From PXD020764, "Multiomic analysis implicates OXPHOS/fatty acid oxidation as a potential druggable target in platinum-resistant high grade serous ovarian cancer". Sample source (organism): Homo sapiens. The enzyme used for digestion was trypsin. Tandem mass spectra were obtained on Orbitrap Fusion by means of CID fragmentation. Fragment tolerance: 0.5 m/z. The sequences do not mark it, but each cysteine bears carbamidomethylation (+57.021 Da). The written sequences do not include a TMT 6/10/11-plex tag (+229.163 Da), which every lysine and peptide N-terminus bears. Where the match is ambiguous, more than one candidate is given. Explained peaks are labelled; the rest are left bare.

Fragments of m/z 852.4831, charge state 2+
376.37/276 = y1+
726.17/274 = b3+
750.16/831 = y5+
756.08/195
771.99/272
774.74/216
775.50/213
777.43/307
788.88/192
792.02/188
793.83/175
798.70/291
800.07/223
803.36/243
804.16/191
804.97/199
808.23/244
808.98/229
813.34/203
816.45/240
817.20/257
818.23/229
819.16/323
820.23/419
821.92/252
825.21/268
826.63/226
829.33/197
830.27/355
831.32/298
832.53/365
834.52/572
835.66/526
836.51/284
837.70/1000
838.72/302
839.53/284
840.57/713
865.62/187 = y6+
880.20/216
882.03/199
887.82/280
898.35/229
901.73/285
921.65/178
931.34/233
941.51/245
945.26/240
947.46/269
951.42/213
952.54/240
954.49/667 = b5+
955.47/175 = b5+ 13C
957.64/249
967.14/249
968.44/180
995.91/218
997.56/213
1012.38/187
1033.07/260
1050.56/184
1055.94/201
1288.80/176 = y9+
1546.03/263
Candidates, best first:
#1 WFYIDFGGLK | 0.45